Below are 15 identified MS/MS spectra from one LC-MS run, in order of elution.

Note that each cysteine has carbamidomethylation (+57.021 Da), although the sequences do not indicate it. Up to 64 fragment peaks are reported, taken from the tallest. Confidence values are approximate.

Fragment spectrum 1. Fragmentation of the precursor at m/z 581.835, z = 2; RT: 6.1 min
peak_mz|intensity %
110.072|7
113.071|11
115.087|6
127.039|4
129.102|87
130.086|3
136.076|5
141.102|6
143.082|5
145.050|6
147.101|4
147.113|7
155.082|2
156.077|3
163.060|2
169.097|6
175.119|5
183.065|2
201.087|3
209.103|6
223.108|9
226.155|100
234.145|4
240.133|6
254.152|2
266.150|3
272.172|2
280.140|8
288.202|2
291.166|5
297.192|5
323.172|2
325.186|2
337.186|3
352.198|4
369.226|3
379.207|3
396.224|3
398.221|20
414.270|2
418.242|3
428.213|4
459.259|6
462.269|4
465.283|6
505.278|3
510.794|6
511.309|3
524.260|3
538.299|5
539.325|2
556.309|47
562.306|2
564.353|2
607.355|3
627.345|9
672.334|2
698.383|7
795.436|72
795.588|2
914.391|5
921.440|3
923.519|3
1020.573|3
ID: AAPKPAAPPAGSK
Reliability: 99%
Cleavages seen: 10 of 12
Ion assignments: [(147.113, "y1+"), (234.145, "y2+"), (291.166, "y3+"), (459.259, "y5+"), (556.309, "y6+"), (627.345, "y7+"), (698.383, "y8+"), (795.436, "y9+"), (398.221, "y9++"), (462.269, "y10++"), (510.794, "y11++"), (143.082, "b2+"), (240.133, "b3+"), (465.283, "b5+"), (607.355, "b7+"), (129.102, "y1-H2O+"), (130.086, "y1-NH3+"), (538.299, "y6-H2O+"), (115.087, "a2+"), (266.150, "int(APP)"), (297.192, "int(APK)"), (323.172, "int(PPAG)"), (337.186, "int(PAAP)"), (505.278, "int(PAAPPA)")]

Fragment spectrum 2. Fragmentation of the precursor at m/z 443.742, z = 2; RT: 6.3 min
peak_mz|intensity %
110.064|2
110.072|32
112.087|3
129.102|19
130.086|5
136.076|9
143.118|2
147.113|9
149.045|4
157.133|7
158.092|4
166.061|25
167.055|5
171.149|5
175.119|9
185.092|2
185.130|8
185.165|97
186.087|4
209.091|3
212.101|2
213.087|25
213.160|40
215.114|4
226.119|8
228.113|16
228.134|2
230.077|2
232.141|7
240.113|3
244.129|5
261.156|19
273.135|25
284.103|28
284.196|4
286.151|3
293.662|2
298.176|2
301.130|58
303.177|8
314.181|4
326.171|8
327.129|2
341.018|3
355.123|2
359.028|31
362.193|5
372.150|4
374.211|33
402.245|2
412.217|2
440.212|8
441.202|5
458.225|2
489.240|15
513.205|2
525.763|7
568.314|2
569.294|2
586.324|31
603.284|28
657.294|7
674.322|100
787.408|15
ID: VLANDAAGR
Reliability: 99%
Cleavages seen: 8 of 8
Ion assignments: [(175.119, "y1+"), (232.141, "y2+"), (303.177, "y3+"), (374.211, "y4+"), (489.240, "y5+"), (603.284, "y6+"), (674.322, "y7+"), (787.408, "y8+"), (213.160, "b2+"), (284.196, "b3+"), (158.092, "y1-NH3+"), (215.114, "y2-NH3+"), (286.151, "y3-NH3+"), (657.294, "y7-NH3+"), (185.165, "a2+"), (157.133, "int(LA-CO)"), (185.130, "int(LA)"), (186.087, "int(AN)"), (230.077, "int(ND)"), (372.150, "int(ANDA)"), (112.087, "R-NH3 immonium")]

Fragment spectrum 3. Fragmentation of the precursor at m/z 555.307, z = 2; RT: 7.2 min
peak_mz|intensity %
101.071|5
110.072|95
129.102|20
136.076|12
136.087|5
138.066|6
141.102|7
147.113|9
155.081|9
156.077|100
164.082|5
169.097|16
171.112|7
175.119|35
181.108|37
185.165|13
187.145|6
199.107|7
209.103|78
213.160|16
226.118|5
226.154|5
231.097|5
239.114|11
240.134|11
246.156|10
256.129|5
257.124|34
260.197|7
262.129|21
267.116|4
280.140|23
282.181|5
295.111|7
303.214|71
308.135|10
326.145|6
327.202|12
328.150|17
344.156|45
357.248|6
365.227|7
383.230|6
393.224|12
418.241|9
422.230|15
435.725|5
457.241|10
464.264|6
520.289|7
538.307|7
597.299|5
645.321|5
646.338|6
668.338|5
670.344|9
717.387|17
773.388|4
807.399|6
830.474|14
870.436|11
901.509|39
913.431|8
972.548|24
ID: HAAIALDDKR
Reliability: 99%
Cleavages seen: 8 of 9
Ion assignments: [(175.119, "y1+"), (303.214, "y2+"), (418.241, "y3+"), (717.387, "y6+"), (830.474, "y7+"), (901.509, "y8+"), (972.548, "y9+"), (209.103, "b2+"), (280.140, "b3+"), (393.224, "b4+"), (464.264, "b5+"), (807.399, "b8+"), (262.129, "b3-H2O+"), (181.108, "a2+"), (365.227, "a4+"), (327.202, "int(AAIA)"), (110.072, "H immonium")]

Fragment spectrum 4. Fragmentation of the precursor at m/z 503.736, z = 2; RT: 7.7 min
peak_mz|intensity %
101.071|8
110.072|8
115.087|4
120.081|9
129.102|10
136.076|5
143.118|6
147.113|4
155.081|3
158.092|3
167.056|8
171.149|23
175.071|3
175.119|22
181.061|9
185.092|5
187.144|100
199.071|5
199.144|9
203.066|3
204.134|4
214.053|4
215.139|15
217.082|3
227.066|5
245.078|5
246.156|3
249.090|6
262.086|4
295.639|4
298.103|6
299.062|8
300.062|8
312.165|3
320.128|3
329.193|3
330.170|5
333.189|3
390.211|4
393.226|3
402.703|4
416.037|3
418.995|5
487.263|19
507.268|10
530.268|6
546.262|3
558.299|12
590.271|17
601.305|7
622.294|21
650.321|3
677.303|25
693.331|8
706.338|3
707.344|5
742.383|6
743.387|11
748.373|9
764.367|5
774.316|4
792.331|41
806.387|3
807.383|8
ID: TLDSPCSAR
Reliability: 99%
Cleavages seen: 6 of 8
Ion assignments: [(175.119, "y1+"), (246.156, "y2+"), (333.189, "y3+"), (590.271, "y5+"), (295.639, "y5++"), (677.303, "y6+"), (792.331, "y7+"), (215.139, "b2+"), (330.170, "b3+"), (158.092, "y1-NH3+"), (774.316, "y7-H2O+"), (187.144, "a2+"), (175.071, "int(DS-CO)"), (185.092, "int(SP)"), (203.066, "int(DS)")]
Probably mixed in: VVTM[Oxidation]APGTGR, 2+, precursor 502.76. Ions: b2+ 199.144, y4+ 390.211, y5+ 487.263, y6+ 558.299, y8+ 806.387

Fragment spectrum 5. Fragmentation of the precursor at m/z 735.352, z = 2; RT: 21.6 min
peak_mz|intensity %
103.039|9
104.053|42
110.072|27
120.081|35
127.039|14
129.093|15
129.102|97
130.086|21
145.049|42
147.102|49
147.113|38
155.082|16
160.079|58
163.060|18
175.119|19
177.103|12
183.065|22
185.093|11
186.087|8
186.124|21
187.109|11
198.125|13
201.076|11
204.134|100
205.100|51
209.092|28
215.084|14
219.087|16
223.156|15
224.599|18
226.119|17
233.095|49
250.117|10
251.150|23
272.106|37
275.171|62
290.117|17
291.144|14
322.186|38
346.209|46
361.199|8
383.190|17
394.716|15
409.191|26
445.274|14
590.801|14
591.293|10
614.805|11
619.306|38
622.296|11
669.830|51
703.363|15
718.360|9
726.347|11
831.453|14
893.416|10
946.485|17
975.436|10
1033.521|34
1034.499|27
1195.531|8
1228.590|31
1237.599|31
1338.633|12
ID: MTGFSDKEEVAAGK
Reliability: 99%
Cleavages seen: 12 of 13
Ion assignments: [(147.113, "y1+"), (204.134, "y2+"), (275.171, "y3+"), (346.209, "y4+"), (445.274, "y5+"), (703.363, "y7+"), (831.453, "y8+"), (946.485, "y9+"), (1033.521, "y10+"), (590.801, "y11++"), (1237.599, "y12+"), (619.306, "y12++"), (669.830, "y13++"), (233.095, "b2+"), (290.117, "b3+"), (1195.531, "b11+"), (129.102, "y1-H2O+"), (130.086, "y1-NH3+"), (186.124, "y2-H2O+"), (187.109, "y2-NH3+"), (215.084, "b2-H2O+"), (272.106, "b3-H2O+"), (205.100, "a2+"), (726.347, "p-H2O++"), (104.053, "M immonium"), (120.081, "F immonium")]

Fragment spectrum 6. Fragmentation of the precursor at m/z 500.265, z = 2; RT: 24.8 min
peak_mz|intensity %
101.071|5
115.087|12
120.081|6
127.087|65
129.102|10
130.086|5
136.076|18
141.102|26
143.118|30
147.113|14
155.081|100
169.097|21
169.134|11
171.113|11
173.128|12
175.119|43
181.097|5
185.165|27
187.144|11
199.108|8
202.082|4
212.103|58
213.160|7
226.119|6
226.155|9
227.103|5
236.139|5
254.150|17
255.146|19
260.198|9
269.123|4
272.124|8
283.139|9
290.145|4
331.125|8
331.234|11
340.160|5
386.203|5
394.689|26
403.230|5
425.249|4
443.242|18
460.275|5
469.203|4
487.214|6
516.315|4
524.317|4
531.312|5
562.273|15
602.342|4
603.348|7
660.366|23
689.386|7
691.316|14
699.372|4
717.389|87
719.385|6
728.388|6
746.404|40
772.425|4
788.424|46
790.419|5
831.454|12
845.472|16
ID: GGPAGGSILDR
Reliability: 99%
Cleavages seen: 9 of 10
Ion assignments: [(175.119, "y1+"), (290.145, "y2+"), (403.230, "y3+"), (516.315, "y4+"), (603.348, "y5+"), (660.366, "y6+"), (717.389, "y7+"), (788.424, "y8+"), (443.242, "y9++"), (212.103, "b3+"), (283.139, "b4+"), (340.160, "b5+"), (386.203, "y3-NH3+"), (699.372, "y7-H2O+"), (255.146, "a4+"), (202.082, "int(GGS)"), (226.119, "int(GPA)")]

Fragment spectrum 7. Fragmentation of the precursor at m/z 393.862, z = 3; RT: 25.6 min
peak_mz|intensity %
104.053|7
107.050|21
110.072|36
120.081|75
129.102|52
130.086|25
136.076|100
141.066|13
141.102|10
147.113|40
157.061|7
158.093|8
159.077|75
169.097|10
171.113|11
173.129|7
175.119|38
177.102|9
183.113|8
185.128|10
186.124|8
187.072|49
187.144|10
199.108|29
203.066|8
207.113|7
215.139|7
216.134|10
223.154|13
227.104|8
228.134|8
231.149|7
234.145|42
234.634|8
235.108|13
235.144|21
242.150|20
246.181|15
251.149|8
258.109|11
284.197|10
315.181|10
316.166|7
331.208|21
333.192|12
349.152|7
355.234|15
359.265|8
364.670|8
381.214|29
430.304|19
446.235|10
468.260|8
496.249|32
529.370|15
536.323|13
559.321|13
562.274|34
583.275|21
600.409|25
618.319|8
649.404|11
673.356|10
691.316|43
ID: KGFYTSDFSK
Reliability: 99%
Cleavages seen: 6 of 9
Ion assignments: [(147.113, "y1+"), (234.145, "y2+"), (381.214, "y3+"), (583.275, "y5+"), (186.124, "b2+"), (333.192, "b3+"), (129.102, "y1-H2O+"), (130.086, "y1-NH3+"), (216.134, "y2-H2O+"), (169.097, "b2-NH3+"), (315.181, "b3-H2O+"), (316.166, "b3-NH3+"), (158.093, "b3-H2O++"), (120.081, "F immonium"), (136.076, "Y immonium")]
Probably mixed in: DAAVALVK, 2+, precursor 393.74. Ions: b2+ 187.072, y2+ 246.181, b3+ 258.109, y3+ 359.265, y4+ 430.304, y5+ 529.370, y6+ 600.409

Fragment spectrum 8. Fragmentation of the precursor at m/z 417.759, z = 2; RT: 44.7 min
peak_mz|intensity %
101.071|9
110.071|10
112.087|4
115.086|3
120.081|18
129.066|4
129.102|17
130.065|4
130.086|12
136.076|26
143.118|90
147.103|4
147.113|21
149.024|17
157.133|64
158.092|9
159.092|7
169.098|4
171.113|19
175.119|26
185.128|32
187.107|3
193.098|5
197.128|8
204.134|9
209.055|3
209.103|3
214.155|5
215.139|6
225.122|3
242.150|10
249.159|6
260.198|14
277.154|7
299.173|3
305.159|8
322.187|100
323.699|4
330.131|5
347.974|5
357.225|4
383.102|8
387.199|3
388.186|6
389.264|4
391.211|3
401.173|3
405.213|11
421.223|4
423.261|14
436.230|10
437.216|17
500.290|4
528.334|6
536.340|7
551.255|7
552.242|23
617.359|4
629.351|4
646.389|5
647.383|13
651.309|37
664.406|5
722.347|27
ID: AVQLYLK
Reliability: 98%
Cleavages seen: 5 of 6
Ion assignments: [(147.113, "y1+"), (260.198, "y2+"), (423.261, "y3+"), (536.340, "y4+"), (664.406, "y5+"), (171.113, "b2+"), (299.173, "b3+"), (129.102, "y1-H2O+"), (130.086, "y1-NH3+"), (647.383, "y5-NH3+"), (143.118, "a2+"), (405.213, "int(QLY)"), (101.071, "Q immonium"), (136.076, "Y immonium")]

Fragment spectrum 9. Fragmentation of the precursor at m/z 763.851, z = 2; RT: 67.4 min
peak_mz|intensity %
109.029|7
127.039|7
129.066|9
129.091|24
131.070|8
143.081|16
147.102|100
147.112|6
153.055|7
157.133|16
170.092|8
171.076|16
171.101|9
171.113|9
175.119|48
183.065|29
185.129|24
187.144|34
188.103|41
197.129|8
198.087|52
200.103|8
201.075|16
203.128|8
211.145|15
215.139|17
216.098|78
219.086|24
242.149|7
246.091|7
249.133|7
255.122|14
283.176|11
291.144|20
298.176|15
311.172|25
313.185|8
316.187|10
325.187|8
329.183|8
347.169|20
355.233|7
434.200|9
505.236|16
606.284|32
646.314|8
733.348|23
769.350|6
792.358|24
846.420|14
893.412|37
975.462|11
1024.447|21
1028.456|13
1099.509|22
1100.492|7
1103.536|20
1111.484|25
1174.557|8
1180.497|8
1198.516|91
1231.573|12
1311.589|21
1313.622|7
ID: NTISSMTWTASGDR
Reliability: 99%
Cleavages seen: 11 of 13
Ion assignments: [(175.119, "y1+"), (347.169, "y3+"), (434.200, "y4+"), (505.236, "y5+"), (606.284, "y6+"), (792.358, "y7+"), (893.412, "y8+"), (1024.447, "y9+"), (1111.484, "y10+"), (1198.516, "y11+"), (1311.589, "y12+"), (216.098, "b2+"), (329.183, "b3+"), (1180.497, "y11-H2O+"), (198.087, "b2-H2O+"), (311.172, "b3-H2O+"), (188.103, "a2+"), (187.144, "int(TI-CO)"), (197.129, "int(TI-H2O)"), (215.139, "int(TI)")]

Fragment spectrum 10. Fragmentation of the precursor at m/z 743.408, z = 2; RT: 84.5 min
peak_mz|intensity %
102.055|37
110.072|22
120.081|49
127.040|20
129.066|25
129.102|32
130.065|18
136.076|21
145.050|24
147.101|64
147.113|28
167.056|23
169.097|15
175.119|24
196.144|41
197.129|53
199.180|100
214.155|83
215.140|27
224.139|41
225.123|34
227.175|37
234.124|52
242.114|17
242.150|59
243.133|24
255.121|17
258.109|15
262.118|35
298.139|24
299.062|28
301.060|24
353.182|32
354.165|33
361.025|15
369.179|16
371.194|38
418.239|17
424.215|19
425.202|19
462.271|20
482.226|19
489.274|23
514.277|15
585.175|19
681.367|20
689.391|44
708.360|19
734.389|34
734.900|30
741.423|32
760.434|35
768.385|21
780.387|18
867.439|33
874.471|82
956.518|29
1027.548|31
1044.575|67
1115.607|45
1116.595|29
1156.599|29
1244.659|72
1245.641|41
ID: QLEAGLNASLAATAR
Reliability: 99%
Cleavages seen: 9 of 14
Ion assignments: [(175.119, "y1+"), (418.239, "y4+"), (489.274, "y5+"), (689.391, "y7+"), (760.434, "y8+"), (874.471, "y9+"), (1044.575, "y11+"), (1115.607, "y12+"), (1244.659, "y13+"), (242.150, "b2+"), (371.194, "b3+"), (1027.548, "y11-NH3+"), (514.277, "y11-NH3++"), (224.139, "b2-H2O+"), (225.123, "b2-NH3+"), (353.182, "b3-H2O+"), (354.165, "b3-NH3+"), (424.215, "b4-H2O+"), (425.202, "b4-NH3+"), (482.226, "b5-NH3+"), (708.360, "b7-H2O+"), (780.387, "b8-NH3+"), (214.155, "a2+"), (734.389, "p-H2O++"), (734.900, "p-NH3++"), (129.066, "int(AG)"), (215.140, "int(LE-CO)"), (243.133, "int(LE)"), (258.109, "int(EAG)"), (102.055, "E immonium")]

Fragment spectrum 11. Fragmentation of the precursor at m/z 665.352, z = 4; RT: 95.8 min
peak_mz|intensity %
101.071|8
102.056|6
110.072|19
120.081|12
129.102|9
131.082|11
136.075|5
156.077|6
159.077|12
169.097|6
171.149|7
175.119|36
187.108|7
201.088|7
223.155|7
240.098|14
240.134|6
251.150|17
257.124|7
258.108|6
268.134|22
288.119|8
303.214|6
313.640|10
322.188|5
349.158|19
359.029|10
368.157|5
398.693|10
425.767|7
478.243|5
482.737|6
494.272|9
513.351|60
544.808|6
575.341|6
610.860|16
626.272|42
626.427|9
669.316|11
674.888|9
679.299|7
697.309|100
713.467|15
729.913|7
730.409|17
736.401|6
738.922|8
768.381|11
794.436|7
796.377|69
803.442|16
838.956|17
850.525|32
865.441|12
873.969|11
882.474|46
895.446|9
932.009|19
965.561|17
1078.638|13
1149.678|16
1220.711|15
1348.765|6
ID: HLASCGAVVSAEQQAALDHSIPIKR
Reliability: 99%
Cleavages seen: 19 of 24
Ion assignments: [(175.119, "y1+"), (303.214, "y2+"), (513.351, "y4+"), (713.467, "y6+"), (850.525, "y7+"), (425.767, "y7++"), (965.561, "y8+"), (1078.638, "y9+"), (1149.678, "y10+"), (575.341, "y10++"), (1220.711, "y11+"), (610.860, "y11++"), (1348.765, "y12+"), (674.888, "y12++"), (738.922, "y13++"), (803.442, "y14++"), (838.956, "y15++"), (882.474, "y16++"), (932.009, "y17++"), (251.150, "b2+"), (322.188, "b3+"), (626.272, "b6+"), (313.640, "b6++"), (697.309, "b7+"), (349.158, "b7++"), (796.377, "b8+"), (398.693, "b8++"), (895.446, "b9+"), (729.913, "y13-H2O++"), (730.409, "y13-NH3++"), (794.436, "y14-H2O++"), (679.299, "b7-H2O+"), (482.737, "b10-H2O++"), (223.155, "a2+"), (669.316, "a7+"), (768.381, "a8+"), (131.082, "int(AS-CO)"), (159.077, "int(AS)"), (169.097, "int(VS-H2O)"), (187.108, "int(VS)"), (201.088, "int(AE)"), (240.098, "int(EQ-H2O)"), (257.124, "int(QQ)"), (258.108, "int(EQ)"), (288.119, "int(SAE)"), (101.071, "Q immonium"), (102.056, "E immonium"), (110.072, "H immonium")]

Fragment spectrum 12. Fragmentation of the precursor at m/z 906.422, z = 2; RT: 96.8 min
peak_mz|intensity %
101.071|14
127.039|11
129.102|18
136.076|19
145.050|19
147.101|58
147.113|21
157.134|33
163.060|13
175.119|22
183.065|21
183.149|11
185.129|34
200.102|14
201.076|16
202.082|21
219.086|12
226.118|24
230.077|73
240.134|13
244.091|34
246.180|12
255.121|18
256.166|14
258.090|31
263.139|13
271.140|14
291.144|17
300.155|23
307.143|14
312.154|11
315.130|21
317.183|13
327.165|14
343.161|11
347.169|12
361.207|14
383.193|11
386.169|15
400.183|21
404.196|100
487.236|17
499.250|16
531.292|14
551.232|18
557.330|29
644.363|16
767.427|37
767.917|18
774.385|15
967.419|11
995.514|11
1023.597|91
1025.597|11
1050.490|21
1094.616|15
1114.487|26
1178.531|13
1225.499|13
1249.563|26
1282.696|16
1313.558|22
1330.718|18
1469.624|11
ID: ALDQAAQFESSIM[Oxidation]PCK
Reliability: 99%
Cleavages seen: 9 of 15
Ion assignments: [(147.113, "y1+"), (307.143, "y2+"), (404.196, "y3+"), (551.232, "y4+"), (967.419, "y8+"), (1114.487, "y9+"), (185.129, "b2+"), (300.155, "b3+"), (499.250, "b5+"), (129.102, "y1-H2O+"), (487.236, "y4-CH4SO+"), (774.385, "y7-CH4SO+"), (1050.490, "y9-CH4SO+"), (157.134, "a2+"), (271.140, "int(QAA)"), (315.130, "int(DQA)"), (347.169, "int(AQF)"), (386.169, "int(DQAA)"), (101.071, "Q immonium")]
Probably mixed in: DNLGYTDEEMSPVDVK, 2+, precursor 906.41. Ions: b2+ 230.077, y2+ 246.180, b3+ 343.161, y3+ 361.207, b4+ 400.183, y5+ 557.330, y6+ 644.363, y11+ 1249.563

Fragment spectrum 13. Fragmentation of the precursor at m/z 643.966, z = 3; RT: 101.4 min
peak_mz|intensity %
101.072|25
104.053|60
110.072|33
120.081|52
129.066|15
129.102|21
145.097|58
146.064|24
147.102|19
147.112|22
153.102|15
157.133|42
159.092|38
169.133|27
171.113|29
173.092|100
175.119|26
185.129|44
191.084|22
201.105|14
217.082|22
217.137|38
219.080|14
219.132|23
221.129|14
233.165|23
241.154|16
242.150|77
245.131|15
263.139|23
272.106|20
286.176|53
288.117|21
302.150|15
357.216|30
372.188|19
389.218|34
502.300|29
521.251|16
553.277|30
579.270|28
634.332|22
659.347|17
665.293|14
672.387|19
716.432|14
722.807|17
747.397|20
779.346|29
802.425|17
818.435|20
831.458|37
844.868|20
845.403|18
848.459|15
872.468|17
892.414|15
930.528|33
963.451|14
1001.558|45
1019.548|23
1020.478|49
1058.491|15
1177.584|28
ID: GALMLDDGHGAEELSQMR
Reliability: 99%
Cleavages seen: 12 of 17
Ion assignments: [(175.119, "y1+"), (521.251, "y4+"), (634.332, "y5+"), (892.414, "y7+"), (963.451, "y8+"), (1020.478, "y9+"), (579.270, "y10++"), (665.293, "y12++"), (722.807, "y13++"), (779.346, "y14++"), (844.868, "y15++"), (129.066, "b2+"), (242.150, "b3+"), (101.072, "a2+"), (104.053, "M immonium"), (110.072, "H immonium")]
Probably mixed in: TAIAVDTILNQK, 2+, precursor 643.87. Ions: y1+ 147.112, b2+ 173.092, b3+ 286.176, y4+ 502.300, y6+ 716.432, y7+ 831.458, y8+ 930.528, y9+ 1001.558

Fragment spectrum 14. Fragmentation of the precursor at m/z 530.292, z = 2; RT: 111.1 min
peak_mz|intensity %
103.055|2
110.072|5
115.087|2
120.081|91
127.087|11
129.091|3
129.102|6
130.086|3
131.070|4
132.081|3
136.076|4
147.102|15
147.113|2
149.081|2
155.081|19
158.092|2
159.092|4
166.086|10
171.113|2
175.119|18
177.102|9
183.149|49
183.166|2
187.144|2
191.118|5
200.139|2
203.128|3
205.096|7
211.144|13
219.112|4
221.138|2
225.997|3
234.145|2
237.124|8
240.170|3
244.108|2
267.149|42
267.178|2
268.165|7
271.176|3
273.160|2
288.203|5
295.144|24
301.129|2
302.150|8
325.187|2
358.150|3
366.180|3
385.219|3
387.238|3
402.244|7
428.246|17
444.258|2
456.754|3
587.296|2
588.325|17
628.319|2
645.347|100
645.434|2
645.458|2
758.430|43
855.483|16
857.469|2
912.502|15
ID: FGPLGWNIR
Reliability: 99%
Cleavages seen: 8 of 8
Ion assignments: [(175.119, "y1+"), (288.203, "y2+"), (402.244, "y3+"), (588.325, "y4+"), (645.347, "y5+"), (758.430, "y6+"), (855.483, "y7+"), (428.246, "y7++"), (912.502, "y8+"), (456.754, "y8++"), (205.096, "b2+"), (302.150, "b3+"), (158.092, "y1-NH3+"), (271.176, "y2-NH3+"), (385.219, "y3-NH3+"), (628.319, "y5-NH3+"), (177.102, "a2+"), (127.087, "int(GP-CO)"), (155.081, "int(GP)"), (171.113, "int(LG)"), (183.149, "int(PL-CO)"), (211.144, "int(PL)"), (244.108, "int(GW)"), (268.165, "int(GPL)"), (301.129, "int(WN)"), (325.187, "int(GPLG)"), (358.150, "int(GWN)"), (120.081, "F immonium"), (159.092, "W immonium")]

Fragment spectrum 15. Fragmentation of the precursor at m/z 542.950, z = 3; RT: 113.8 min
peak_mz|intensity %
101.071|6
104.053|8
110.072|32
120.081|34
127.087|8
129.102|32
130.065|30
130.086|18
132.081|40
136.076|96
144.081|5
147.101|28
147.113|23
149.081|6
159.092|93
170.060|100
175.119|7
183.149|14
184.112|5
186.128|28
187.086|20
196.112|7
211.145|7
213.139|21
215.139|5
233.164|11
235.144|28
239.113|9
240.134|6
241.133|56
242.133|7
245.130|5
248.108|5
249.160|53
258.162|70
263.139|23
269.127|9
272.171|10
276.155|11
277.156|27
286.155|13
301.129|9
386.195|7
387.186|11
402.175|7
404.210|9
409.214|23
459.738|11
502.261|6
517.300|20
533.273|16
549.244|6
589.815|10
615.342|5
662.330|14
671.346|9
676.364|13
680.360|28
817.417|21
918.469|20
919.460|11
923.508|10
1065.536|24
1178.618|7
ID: WVYLFTHYLQEK
Reliability: 99%
Cleavages seen: 10 of 11
Ion assignments: [(147.113, "y1+"), (276.155, "y2+"), (404.210, "y3+"), (517.300, "y4+"), (680.360, "y5+"), (817.417, "y6+"), (409.214, "y6++"), (918.469, "y7+"), (459.738, "y7++"), (1065.536, "y8+"), (533.273, "y8++"), (1178.618, "y9+"), (589.815, "y9++"), (671.346, "y10++"), (286.155, "b2+"), (129.102, "y1-H2O+"), (130.086, "y1-NH3+"), (387.186, "y3-NH3+"), (258.162, "a2+"), (235.144, "int(VY-CO)"), (239.113, "int(TH)"), (249.160, "int(YL-CO)"), (263.139, "int(VY)"), (277.156, "int(YL)"), (301.129, "int(HY)"), (402.175, "int(THY)"), (549.244, "int(FTHY)"), (101.071, "Q immonium"), (110.072, "H immonium"), (120.081, "F immonium"), (136.076, "Y immonium"), (159.092, "W immonium")]

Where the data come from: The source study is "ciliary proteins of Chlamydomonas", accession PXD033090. The sample comes from Chlamydomonas reinhardtii. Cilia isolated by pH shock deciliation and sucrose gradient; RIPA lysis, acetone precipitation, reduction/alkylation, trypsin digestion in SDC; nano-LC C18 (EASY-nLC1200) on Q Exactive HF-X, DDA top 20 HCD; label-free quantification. Sample conditions: strain: 21gr (CC-1690, mt+); genotype: wild type; material: cilia. The digesting enzyme was trypsin. The fragmentation method was HCD.